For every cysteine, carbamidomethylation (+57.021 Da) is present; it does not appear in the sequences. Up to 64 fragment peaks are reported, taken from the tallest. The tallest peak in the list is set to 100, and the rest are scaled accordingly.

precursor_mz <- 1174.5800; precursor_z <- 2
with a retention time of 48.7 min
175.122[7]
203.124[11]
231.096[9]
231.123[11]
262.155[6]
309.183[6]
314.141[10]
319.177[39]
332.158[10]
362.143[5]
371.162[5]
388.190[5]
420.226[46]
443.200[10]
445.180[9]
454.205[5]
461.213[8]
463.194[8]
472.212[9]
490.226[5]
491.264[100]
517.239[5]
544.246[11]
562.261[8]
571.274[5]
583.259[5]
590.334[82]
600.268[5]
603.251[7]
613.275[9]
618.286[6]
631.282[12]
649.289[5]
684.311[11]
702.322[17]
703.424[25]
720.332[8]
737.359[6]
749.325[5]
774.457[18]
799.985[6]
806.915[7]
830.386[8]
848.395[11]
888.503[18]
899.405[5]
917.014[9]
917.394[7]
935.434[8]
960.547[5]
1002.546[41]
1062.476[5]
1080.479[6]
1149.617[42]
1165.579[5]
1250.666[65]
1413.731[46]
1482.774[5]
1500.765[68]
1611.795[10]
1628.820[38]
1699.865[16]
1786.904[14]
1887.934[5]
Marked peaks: 175.12: y1 | 203.12: a2 | 262.16: y2 | 319.18: y3 | 362.14: int. MTE | 388.19: int. TSAQ | 420.23: y4 | 443.20: b4-H2O | 461.21: b4 | 463.19: int. MTET | 491.26: y5 | 544.25: b5-H2O | 562.26: b5 | 590.33: y6 | 631.28: b6-H2O | 649.29: b6 | 702.32: b7-H2O | 703.42: y7 | 720.33: b7 | 774.46: y8 | 830.39: b8-H2O | 848.40: b8 | 888.50: y9 | 935.43: b9 | 1002.55: y10 | 1080.48: b10-H2O | 1149.62: y11 | 1165.58: precursor-H2O(2+) | 1250.67: y12 | 1413.73: y13 | 1500.77: y14 | 1611.80: y15-NH3 | 1628.82: y15 | 1699.87: y16 | 1786.90: y17 | 1887.93: y18
Candidates, best first:
1) VMTETSAQSYTFNNAIVATGSR (confident)
Formula: C99H158N28O36S | Calculated monoisotopic mass: 2347.1114 Da | Precursor error: +14.5 ppm | Share of listed intensity explained: 82% | Bond coverage: 18 of 21 | Neutral mass: 2347.145 Da | Stretches of unproven order: V1-E4

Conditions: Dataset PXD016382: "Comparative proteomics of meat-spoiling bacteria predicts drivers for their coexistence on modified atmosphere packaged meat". The sample: material: bacterial cells; medium: meat simulation medium; time: exponential growth phase. The protease used was trypsin. The mass spectrometer used was Q Exactive HF-X, with HCD as the fragmentation method.